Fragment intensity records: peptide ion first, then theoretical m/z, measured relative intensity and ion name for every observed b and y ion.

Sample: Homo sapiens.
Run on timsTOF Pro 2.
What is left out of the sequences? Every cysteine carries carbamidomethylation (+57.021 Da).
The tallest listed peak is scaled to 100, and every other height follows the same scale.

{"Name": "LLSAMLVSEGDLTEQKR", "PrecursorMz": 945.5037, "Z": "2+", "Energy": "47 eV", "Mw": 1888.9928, "ions": [[385.245,43,"b4"],[431.272,65,"y3"],[516.285,100,"b5"],[560.315,80,"y4"],[629.369,49,"b6"],[661.363,54,"y5"],[728.438,28,"b7"],[774.447,75,"y6"],[815.470,17,"b8"],[889.474,38,"y7"],[944.512,7,"b9"],[946.495,50,"y8"],[1075.538,18,"y9"],[1116.561,37,"b11"],[1162.570,83,"y10"],[1229.645,46,"b12"],[1261.638,45,"y11"],[1374.722,29,"y12"]]}

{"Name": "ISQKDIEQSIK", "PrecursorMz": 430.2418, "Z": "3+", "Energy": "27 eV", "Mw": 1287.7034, "ions": [[329.182,46,"b3"],[347.229,65,"y3"],[457.277,44,"b4"],[475.287,13,"y4"],[480.772,75,"y8^2"],[571.806,6,"b10^2"],[572.304,38,"b5"],[588.317,100,"y10^2"],[604.330,57,"y5"],[685.388,29,"b6"],[717.414,79,"y6"],[814.430,34,"b7"],[832.441,90,"y7"],[960.536,64,"y8"]]}

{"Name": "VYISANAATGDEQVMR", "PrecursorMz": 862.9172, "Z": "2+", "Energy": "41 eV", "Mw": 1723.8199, "ions": [[405.228,5,"y3"],[463.255,62,"b4"],[533.286,21,"y4"],[534.292,42,"b5"],[648.335,35,"b6"],[662.329,30,"y5"],[719.372,31,"b7"],[777.356,32,"y6"],[790.409,21,"b8"],[834.377,53,"y7"],[935.425,38,"y8"],[1006.462,100,"y9"],[1063.505,16,"b11"],[1077.499,18,"y10"],[1191.542,40,"y11"],[1192.548,27,"b12"],[1262.579,27,"y12"],[1349.611,44,"y13"],[1419.675,48,"b14"],[1550.716,5,"b15"]]}

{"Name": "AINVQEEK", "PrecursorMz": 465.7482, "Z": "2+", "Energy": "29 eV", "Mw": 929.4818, "ions": [[299.171,90,"b3"],[398.240,74,"b4"],[405.198,74,"y3"],[533.257,82,"y4"],[632.325,24,"y5"],[746.368,100,"y6"],[859.452,40,"y7"]]}

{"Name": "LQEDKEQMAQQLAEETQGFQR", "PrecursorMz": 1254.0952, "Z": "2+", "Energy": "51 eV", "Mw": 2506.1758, "ions": [[371.193,70,"b3"],[507.267,40,"y4"],[614.314,53,"b5"],[635.326,60,"y5"],[736.374,49,"y6"],[743.357,38,"b6"],[865.416,32,"y7"],[871.416,100,"b7"],[994.459,52,"y8"],[1002.456,44,"b8"],[1065.496,34,"y9"],[1073.493,30,"b9"],[1178.580,30,"y10"],[1201.552,17,"b10"],[1329.610,57,"b11"]]}